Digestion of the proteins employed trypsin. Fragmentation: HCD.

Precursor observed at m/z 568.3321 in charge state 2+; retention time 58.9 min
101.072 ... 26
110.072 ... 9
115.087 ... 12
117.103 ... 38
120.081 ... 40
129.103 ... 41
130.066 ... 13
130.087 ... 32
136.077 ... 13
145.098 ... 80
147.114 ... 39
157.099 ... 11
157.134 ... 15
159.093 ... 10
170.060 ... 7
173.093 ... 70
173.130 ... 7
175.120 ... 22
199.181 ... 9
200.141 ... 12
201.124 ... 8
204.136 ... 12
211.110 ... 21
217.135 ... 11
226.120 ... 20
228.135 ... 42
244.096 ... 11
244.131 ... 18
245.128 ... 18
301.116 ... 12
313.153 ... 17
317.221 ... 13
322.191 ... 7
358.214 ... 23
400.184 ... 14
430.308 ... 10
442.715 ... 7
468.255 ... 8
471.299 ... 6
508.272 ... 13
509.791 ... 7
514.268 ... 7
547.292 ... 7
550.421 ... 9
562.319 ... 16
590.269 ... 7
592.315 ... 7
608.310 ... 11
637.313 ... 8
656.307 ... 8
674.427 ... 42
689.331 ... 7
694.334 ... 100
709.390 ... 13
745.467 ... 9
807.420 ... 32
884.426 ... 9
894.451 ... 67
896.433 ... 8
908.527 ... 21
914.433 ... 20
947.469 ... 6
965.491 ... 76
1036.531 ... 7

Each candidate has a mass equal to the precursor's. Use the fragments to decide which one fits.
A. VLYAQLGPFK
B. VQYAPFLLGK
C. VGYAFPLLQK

B, namely VQYAPFLLGK. Per candidate, the matched b and y ions number 1 for A, 8 for B and 3 for C.

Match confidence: firm
Labelled peaks: imm(Q) = 101.072, imm(F) = 120.081, y1-H2O = 129.103, y1-NH3 = 130.087, imm(Y) = 136.077, y1 = 147.114, a2 = 200.141, y2 = 204.136, b2-NH3 = 211.110, b2 = 228.135, y3 = 317.221, int PFL = 358.214, y4 = 430.308, int PFLL = 471.299, y6 = 674.427, b6-NH3 = 689.331, y7 = 745.467, y8 = 908.527